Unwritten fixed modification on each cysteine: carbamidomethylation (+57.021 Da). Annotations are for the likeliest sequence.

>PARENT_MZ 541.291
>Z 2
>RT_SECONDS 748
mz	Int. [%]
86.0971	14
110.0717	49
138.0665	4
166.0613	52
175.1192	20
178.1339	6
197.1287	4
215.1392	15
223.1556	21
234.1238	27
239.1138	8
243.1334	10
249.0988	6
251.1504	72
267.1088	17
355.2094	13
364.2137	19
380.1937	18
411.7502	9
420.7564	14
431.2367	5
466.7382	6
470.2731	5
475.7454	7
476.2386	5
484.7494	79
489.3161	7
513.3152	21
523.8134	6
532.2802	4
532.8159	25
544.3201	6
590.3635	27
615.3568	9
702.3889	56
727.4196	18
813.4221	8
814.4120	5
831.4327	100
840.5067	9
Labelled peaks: 175.12: y1 +R, 431.24: y3 +QQ, 544.32: y4 +L, 615.36: y5 +A, 702.39: y6 +S, 831.43: y7 +E, 484.75: y8^2 +H, 251.15: b2 +IH, 380.19: b3 +E, 813.42: y7-H2O, 814.41: y7-NH3, 475.75: y8-H2O^2, 476.24: y8-NH3^2, 223.16: a2, 239.11: int(HE-CO), 249.10: int(HE-H2O), 267.11: int(HE), 86.10: imm L/I, 110.07: imm H
Interpretation: IHESALQQR [99%]
Mods: none
Calculated mass: 1080.5676 Da
Explained intensity: 62%
Bonds covered: 7 of 8
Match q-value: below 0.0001
Protein match: Aspartate--tRNA(Asp/Asn) ligase (aspS, Q0RRF5)
Protein's organism: Frankia alni
Measured neutral mass: 1080.567 Da
Stretches of unproven order: none
Likely interfering peptide: EILHTVSKR, 2+, precursor 541.82. Ions: 243.13: b2, 489.32: y4, 590.36: y5, 727.42: y6, 840.51: y7

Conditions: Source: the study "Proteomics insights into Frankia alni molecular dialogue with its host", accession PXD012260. The analysed material came from Frankia alni ACN14a. Sample details: strain: ACN14a. Digestion: trypsin. The spectra were recorded on Q Exactive.